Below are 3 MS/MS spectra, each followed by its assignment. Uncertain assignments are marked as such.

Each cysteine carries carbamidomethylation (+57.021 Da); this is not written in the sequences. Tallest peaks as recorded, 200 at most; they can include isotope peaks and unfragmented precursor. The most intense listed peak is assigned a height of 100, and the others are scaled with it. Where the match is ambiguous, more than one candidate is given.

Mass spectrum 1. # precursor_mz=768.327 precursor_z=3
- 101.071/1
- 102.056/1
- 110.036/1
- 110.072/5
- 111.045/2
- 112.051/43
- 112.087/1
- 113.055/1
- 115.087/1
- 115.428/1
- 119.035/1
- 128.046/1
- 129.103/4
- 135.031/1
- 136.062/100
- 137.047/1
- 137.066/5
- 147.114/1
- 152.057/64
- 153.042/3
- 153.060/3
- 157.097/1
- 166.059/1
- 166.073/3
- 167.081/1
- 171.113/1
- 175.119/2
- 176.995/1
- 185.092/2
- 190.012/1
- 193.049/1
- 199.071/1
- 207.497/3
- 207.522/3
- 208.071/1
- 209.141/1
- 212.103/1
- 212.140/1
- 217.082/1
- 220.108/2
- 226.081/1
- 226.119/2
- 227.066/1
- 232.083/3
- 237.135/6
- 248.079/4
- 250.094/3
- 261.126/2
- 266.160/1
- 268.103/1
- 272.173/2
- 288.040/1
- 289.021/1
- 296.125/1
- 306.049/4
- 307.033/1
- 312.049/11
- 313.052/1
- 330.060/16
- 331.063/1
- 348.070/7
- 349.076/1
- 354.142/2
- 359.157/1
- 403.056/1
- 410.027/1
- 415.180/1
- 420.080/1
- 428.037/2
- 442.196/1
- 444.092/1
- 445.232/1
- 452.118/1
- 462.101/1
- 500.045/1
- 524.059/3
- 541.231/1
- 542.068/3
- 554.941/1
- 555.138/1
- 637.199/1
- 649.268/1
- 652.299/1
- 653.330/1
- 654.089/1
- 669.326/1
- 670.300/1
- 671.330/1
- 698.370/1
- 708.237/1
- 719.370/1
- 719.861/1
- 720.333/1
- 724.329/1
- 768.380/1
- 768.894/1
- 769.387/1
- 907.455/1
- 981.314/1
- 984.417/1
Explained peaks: 452.118 y3, 637.199 y5, 708.237 y6, 981.314 y9, 237.135 b2, 907.455 b8, 217.082 y2-H3PO4, 354.142 y3-H3PO4, 984.417 y10-H3PO4, 649.268 y13-H3PO4^2, 445.232 b8-H2O^2, 209.141 a2, 101.071 Imm-Q, 102.056 Imm-E, 110.072 Imm-H
Proposed peptide: VHKPQSETPSETGSEAGQHS(+79.97)E via the M+1 peak [50%]
Neutral mass: 2301.959 Da (M+1 peak)

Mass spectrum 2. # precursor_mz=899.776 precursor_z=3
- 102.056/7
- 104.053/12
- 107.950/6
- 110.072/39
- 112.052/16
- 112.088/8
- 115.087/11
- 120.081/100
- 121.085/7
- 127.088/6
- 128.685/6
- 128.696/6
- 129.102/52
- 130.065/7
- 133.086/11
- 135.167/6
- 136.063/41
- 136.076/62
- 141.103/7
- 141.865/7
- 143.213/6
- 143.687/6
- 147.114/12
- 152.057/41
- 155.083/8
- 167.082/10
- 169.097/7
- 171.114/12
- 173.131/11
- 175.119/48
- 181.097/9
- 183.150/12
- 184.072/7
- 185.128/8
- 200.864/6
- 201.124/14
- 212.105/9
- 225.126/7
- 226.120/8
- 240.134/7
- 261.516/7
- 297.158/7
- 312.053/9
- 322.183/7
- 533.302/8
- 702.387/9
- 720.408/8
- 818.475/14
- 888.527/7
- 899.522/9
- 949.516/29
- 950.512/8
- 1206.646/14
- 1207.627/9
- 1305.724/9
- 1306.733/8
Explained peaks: 175.119 y1, 818.475 y8, 949.516 y9, 1206.646 y12, 1305.724 y13, 201.124 b2, 297.158 b3-H2O, 173.131 a2, 104.053 Imm-M, 110.072 Imm-H, 112.088 Imm-R-NH3, 136.076 Imm-Y, 950.512 y9 isotope, 1306.733 y13 isotope
Proposed peptide: LSNPSY(+79.97)GDLNHLVSAVMSGVTVSLR via the M+1 peak [70%]; alternatively LSNPS(+79.97)YGDLNHLVSAVMSGVTVSLR via the M+1 peak [20%]
Neutral mass: 2696.306 Da (M+1 peak)

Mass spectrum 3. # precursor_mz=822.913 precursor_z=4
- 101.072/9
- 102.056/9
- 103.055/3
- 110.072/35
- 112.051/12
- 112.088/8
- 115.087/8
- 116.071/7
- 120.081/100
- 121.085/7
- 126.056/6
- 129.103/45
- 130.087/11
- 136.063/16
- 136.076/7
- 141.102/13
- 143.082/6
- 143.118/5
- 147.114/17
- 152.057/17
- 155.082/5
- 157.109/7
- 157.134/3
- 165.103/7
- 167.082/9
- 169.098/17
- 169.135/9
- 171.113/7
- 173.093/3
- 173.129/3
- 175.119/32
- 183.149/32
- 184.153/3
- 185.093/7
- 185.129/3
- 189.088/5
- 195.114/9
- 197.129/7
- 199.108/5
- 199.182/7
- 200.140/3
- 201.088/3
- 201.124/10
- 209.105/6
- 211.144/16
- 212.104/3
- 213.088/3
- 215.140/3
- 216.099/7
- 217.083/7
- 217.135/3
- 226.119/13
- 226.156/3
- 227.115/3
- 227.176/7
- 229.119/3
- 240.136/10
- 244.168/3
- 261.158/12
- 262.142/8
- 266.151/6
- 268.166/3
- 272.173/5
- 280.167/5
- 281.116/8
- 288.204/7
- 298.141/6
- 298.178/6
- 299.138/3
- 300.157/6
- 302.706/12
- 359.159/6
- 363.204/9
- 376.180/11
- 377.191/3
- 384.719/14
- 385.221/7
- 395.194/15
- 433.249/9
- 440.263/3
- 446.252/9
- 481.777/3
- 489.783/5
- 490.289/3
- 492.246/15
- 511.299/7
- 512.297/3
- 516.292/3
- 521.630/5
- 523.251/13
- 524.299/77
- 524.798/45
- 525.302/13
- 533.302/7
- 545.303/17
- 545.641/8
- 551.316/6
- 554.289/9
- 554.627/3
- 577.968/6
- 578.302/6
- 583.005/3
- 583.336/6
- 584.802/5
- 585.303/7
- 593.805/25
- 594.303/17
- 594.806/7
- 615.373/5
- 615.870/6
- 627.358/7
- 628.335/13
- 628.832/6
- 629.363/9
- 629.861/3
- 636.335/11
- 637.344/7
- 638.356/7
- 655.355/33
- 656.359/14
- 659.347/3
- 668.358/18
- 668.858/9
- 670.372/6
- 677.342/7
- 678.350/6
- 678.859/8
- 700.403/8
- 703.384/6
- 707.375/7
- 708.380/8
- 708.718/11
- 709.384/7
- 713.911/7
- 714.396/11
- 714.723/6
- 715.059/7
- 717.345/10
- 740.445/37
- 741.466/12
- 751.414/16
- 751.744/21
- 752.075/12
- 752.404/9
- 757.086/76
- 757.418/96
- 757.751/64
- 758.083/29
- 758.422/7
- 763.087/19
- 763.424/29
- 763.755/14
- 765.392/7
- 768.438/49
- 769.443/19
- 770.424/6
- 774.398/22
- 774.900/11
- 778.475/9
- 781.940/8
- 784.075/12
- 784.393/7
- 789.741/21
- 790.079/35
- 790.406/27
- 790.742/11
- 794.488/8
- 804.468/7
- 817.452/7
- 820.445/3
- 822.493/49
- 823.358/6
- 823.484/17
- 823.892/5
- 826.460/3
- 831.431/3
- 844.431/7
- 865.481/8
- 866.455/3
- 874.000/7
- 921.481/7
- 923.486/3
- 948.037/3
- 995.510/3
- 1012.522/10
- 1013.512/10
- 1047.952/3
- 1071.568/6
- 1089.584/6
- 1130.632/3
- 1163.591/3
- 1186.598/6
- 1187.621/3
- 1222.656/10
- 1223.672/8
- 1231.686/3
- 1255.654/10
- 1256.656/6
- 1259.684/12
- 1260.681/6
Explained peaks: 147.114 y1, 261.158 y2, 511.299 y4, 820.445 y7, 921.481 y8, 1089.584 y10, 545.303 y10^2, 440.263 b4, 655.355 b6, 768.438 b7, 384.719 b7^2, 865.481 b8, 433.249 b8^2, 481.777 b9^2, 1130.632 b11, 1259.684 b12, 678.859 b13^2, 129.103 y1-H2O, 130.087 y1-NH3, 1071.568 y10-H2O, 1255.654 y12-H3PO4, 628.335 y12-H3PO4^2, 227.115 b2-NH3, 751.414 b7-NH3, 770.424 b15-NH3^2, 627.358 a6, 740.445 a7, 1231.686 a12, 266.151 internal-PPA, 280.167 internal-PIS-H2O, 298.141 internal-PAE, 298.178 internal-PIS, 363.204 internal-PPPA, 395.194 internal-PPAE, 492.246 internal-PPPAE, 525.302 internal-PVSQL, 101.072 Imm-Q, 102.056 Imm-E, 110.072 Imm-H, 112.088 Imm-R-NH3, 120.081 Imm-F, 121.085 Imm-F isotope, 385.221 b7^2 isotope, 628.832 y12-H3PO4^2 isotope, 656.359 b6 isotope, 769.443 b7 isotope, 1256.656 y12-H3PO4 isotope, 1260.681 b12 isotope
Proposed peptide: SRPVSQLPPPAEPISSSGFPS(+79.97)PATTHAHLNK via the M+1 peak [85%]
Chemical formula: C142H224N41O47P
Neutral mass: 3287.623 Da (M+1 peak)
Residues whose order the peaks leave open: S1-V4, S5-Q6, P10-A11, I14-S21, P22-A23, T25-A27, H28-L29

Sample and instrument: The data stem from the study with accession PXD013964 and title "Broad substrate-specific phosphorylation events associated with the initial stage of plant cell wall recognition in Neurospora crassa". Taxonomy: Neurospora crassa. Cleaved with trypsin. Spectra were acquired on Q Exactive.